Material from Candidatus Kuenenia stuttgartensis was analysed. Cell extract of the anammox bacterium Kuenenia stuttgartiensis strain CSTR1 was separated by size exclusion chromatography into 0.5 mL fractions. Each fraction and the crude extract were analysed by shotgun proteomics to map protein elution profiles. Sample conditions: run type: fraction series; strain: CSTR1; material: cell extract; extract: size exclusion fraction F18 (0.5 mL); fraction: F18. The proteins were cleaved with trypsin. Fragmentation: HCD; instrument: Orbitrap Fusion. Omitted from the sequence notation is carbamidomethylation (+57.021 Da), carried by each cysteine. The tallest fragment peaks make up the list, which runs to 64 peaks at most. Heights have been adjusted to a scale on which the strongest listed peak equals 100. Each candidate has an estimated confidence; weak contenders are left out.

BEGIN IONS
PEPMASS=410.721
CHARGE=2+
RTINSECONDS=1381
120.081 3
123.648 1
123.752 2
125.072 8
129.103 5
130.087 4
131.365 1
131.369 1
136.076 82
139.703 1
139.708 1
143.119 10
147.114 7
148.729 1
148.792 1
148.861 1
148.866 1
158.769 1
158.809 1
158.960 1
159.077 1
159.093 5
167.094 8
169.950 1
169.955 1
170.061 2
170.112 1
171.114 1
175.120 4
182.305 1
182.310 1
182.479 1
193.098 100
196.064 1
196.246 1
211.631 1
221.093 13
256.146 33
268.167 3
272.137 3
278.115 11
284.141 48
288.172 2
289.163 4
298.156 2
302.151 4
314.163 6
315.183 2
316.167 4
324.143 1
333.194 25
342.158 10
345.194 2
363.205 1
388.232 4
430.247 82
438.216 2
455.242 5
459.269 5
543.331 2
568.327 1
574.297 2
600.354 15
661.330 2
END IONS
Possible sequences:
1) GYGIPWK	near certain, 99%
Modified residues: none
Theoretical neutral mass: 819.4279 Da
Share of listed intensity explained: 80%
Bonds covered: 5 of 6
Taxon: Kuenenia stuttgartiensis
Neutral mass: 819.427 Da
Order not shown by the fragments: G1-Y2
Annotated peaks: {"y1": 147.114, "y2": 333.194, "y3": 430.247, "y4": 543.331, "y5": 600.354, "b2": 221.093, "b3": 278.115, "y1-H2O": 129.103, "y1-NH3": 130.087, "y2-H2O": 315.183, "y2-NH3": 316.167, "a2": 193.098, "GI-CO internal": 143.119, "GI internal": 171.114, "PW-CO internal": 256.146, "GIP internal": 268.167, "PW internal": 284.141, "imm(Y)": 136.076, "imm(W)": 159.093}